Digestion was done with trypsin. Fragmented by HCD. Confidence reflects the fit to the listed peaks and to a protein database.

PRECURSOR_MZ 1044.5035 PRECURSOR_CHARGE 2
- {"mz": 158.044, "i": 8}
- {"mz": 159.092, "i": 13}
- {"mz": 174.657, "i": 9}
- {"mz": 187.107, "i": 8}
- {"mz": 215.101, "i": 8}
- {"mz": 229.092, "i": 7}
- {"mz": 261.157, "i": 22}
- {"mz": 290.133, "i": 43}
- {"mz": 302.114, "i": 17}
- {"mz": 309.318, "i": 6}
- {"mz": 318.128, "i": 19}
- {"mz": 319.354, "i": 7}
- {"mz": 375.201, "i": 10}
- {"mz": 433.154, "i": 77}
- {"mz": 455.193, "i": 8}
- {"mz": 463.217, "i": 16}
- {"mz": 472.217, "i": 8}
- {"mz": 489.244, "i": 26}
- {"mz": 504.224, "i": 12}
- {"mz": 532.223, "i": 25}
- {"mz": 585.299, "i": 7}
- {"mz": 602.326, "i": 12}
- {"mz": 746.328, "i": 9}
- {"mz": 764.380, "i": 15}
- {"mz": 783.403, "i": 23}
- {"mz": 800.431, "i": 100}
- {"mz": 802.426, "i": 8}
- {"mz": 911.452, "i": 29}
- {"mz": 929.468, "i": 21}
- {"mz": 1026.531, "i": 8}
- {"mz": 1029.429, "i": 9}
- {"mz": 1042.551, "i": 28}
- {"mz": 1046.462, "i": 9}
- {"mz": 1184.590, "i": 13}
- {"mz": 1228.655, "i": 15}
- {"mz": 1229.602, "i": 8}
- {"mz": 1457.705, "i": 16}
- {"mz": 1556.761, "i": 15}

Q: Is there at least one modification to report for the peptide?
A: No, none to report.

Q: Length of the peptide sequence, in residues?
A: A total of 17 residues.

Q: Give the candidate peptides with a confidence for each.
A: MWDVVDNWLEPTINNNK
Conf.: 0.99

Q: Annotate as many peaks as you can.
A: 800.431: y(7), 433.154: b(3), 290.133: a(2), 911.452: y(8)-H2O, 1042.551: y(9), 489.244: y(4), 532.223: b(4), 783.403: y(7)-NH3, 261.157: y(2), 929.468: y(8), 318.128: b(2), 302.114: int. WD, 1457.705: y(12), 1228.655: y(10), 1556.761: y(13), 159.092: immonium W, 602.326: y(5), 375.201: y(3), 746.328: b(6), 1029.429: b(8)-NH3, 472.217: y(4)-NH3, 215.101: int. DV, 187.107: int. DV-CO, 585.299: y(5)-NH3, 229.092: int. NN